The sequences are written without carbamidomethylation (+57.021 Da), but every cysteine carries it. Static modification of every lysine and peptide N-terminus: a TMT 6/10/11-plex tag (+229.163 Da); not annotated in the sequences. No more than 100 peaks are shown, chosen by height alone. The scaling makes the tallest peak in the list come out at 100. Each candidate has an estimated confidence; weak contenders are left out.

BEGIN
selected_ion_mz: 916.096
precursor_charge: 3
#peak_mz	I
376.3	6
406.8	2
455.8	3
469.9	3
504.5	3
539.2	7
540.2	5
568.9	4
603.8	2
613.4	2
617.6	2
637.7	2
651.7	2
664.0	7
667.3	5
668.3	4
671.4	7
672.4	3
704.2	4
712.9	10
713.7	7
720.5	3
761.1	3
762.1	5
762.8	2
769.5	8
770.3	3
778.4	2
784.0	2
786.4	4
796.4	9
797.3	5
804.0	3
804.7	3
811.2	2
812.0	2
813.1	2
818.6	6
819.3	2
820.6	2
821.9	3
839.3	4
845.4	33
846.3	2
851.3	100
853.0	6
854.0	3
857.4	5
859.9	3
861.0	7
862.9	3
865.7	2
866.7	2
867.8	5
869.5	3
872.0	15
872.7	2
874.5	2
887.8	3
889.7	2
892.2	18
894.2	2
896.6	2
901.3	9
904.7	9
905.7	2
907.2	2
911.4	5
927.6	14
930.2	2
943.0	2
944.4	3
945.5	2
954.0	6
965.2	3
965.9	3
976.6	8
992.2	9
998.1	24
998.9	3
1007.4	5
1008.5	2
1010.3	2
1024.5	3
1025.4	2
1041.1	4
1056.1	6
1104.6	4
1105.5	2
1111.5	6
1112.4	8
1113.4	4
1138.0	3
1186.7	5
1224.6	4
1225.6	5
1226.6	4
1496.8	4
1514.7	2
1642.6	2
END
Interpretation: RTGS[+79.9663]NISGASS[+79.9663]DISLDEQYK (0.25) / RTGS[+79.9663]NISGAS[+79.9663]SDISLDEQYK (0.25) / RTGS[+79.9663]NIS[+79.9663]GASSDISLDEQYK (0.10) / RT[+79.9663]GSNISGASS[+79.9663]DISLDEQYK (0.10)
Positional isomers that this scan does not fully resolve.
Observed mass: 2745.266 Da
Ion assignments (best match): 376.3 [y1], 539.2 [y2], 667.3 [y3], 796.4 [y4], 911.4 [y5], 1024.5 [y6], 1111.5 [y7], 1224.6 [y8], 904.7 [y14++], 1104.6 [b18++], 784.0 [y12-H3PO4++], 613.4 [b4-H3PO4], 927.6 [b7-H3PO4], 712.9 [b12-H3PO4++], 769.5 [b13-H3PO4++], 869.5 [b15-H3PO4++]

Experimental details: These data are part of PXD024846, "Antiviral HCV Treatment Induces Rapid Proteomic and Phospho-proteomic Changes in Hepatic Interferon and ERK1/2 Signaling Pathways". Material from Homo sapiens was analysed. Sample details: material: liver biopsy; clinical group: chronic hepatitis C virus infection; treatment: before and after direct-acting antiviral therapy mixed in TMT plex. Which instrument? Orbitrap Fusion. Low-resolution MS/MS; allow 0.5 m/z on fragment masses.